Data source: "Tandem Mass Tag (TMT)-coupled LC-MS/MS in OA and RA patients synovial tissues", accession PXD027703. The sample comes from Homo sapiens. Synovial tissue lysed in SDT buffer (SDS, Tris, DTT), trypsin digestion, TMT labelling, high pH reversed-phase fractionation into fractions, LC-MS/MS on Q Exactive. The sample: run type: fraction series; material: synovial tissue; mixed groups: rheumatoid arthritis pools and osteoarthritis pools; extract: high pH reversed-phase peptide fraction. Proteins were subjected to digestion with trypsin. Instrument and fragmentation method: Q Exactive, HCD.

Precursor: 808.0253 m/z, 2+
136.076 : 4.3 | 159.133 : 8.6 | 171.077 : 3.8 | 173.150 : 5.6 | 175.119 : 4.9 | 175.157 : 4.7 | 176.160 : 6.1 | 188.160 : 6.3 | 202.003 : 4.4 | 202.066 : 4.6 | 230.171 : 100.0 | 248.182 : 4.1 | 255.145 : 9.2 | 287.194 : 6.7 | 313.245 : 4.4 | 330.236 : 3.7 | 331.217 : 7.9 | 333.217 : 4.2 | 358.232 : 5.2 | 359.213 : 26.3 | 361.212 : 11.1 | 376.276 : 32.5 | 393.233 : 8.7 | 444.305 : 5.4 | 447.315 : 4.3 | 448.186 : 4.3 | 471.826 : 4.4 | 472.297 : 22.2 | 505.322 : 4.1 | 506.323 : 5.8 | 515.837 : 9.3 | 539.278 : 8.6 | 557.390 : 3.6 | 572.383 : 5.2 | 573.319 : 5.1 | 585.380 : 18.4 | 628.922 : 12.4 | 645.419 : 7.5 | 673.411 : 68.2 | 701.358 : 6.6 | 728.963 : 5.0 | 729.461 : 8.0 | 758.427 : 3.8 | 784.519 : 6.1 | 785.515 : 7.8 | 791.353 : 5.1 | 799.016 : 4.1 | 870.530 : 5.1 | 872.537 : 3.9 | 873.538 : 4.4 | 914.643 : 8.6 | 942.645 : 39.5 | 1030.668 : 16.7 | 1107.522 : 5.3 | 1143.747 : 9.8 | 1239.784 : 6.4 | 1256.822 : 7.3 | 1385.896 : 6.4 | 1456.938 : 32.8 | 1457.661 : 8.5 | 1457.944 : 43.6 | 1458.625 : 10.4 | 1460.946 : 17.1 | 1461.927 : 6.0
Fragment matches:
230.171: tag ion
673.411: y4
942.645: b4
376.276: y1
359.213: b1
472.297: b2
585.380: b3
1030.668: y5
628.922: y7^2
1143.747: y6
515.837: y5^2
914.643: a4
331.217: a1
1256.822: y7
1239.784: b7
444.305: a2
572.383: y6^2
471.826: b4^2
799.016: precursor-H2O^2
505.322: y2
557.390: a3
Proposed sequence: [TMT6plex]-EIIK[TMT6plex]PAEK[TMT6plex] - 98%
Mods: a TMT 6/10/11-plex tag on the N-terminus, a TMT 6/10/11-plex tag on K4 and a TMT 6/10/11-plex tag on K8
Chemical formula: C66[13C]12H134N13[15N]3O19
Monoisotopic mass: 1614.0325 Da
Precursor mass error: +2.2 ppm
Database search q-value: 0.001
Species: Homo sapiens
Measured neutral mass: 1614.036 Da
Stretches of unproven order: P5-A6